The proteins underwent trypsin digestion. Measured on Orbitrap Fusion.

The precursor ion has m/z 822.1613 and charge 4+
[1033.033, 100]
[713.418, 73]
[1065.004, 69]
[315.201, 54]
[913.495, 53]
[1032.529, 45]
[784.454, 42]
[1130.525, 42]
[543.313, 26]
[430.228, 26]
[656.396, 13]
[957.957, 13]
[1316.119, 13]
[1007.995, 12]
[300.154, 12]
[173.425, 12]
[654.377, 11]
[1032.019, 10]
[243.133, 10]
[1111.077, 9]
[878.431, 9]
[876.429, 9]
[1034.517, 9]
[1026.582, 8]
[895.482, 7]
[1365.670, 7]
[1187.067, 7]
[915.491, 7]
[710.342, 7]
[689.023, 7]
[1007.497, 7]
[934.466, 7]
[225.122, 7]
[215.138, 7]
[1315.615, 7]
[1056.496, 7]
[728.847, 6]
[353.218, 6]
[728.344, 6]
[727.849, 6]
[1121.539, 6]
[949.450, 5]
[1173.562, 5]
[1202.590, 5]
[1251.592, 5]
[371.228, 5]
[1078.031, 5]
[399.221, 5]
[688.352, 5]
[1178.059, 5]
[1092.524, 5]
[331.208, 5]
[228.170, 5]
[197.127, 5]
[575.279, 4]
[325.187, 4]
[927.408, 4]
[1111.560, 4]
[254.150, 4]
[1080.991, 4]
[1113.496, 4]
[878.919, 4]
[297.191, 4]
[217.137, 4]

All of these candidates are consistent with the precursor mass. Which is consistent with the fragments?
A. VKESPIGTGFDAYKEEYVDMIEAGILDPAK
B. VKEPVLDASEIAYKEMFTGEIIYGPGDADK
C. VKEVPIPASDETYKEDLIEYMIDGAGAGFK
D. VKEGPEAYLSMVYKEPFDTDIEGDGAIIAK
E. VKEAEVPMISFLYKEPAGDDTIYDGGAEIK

Candidate A. Count of matched b and y ions: 21 for A, 1 for B, 1 for C, 1 for D and 2 for E.

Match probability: 99%
Identified fragments: 215.138 -> internal IE-CO, 225.122 -> internal IE-H2O, 228.170 -> b2, 243.133 -> internal IE, 297.191 -> y3-H2O, 315.201 -> y3, 399.221 -> internal GILD, 430.228 -> y4, 543.313 -> y5, 654.377 -> b6, 656.396 -> y6, 710.342 -> b19+++, 713.418 -> y7, 784.454 -> y8, 876.429 -> b16++, 895.482 -> y9-H2O, 913.495 -> y9, 949.450 -> b17-NH3++, 957.957 -> b17++, 1007.497 -> b18++, 1007.995 -> b18++ M+1, 1026.582 -> y10, 1056.496 -> b19-NH3++, 1065.004 -> b19++, 1078.031 -> y19++, 1130.525 -> b20++, 1178.059 -> b21-H2O++, 1187.067 -> b21++, 1251.592 -> b22++, 1315.615 -> b24++, 1316.119 -> b24++ M+1, 1365.670 -> b13